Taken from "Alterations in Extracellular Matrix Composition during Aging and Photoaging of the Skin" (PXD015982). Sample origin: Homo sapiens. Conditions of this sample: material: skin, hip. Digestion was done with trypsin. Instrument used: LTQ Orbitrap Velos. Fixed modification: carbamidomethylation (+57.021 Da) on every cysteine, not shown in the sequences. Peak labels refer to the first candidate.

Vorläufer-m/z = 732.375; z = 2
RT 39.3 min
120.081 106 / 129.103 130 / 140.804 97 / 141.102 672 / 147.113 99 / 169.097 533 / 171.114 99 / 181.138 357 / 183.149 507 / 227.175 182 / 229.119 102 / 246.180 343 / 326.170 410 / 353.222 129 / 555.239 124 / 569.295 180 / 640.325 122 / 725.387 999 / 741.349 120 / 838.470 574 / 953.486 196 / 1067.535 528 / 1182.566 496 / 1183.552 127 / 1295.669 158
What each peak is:
y1 +R(+6) 181.138
y3 +AT 353.222
y5 +SE 569.295
y7 +GV 725.387
y8 +I 838.470
y9 +D 953.486
y10 +N 1067.535
y12 +LD 1295.669
b2 +AP 169.097
b12 1182.566
a2 141.102
int IG 171.114
int LD 229.119
int PLD 326.170
int PLDND 555.239
Putative peptide: APLDNDIGVSEATR(+6), 99%
Modifications: a heavy SILAC label on R14 | Formula: C54[13C]6H100N18O24 | Share of listed intensity explained: 75% | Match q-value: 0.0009 | Protein match: Beta-galactosidase (lacZ, P00722) | Position in protein: 788-801 | Organism: Escherichia coli | Neutral mass: 1462.735 Da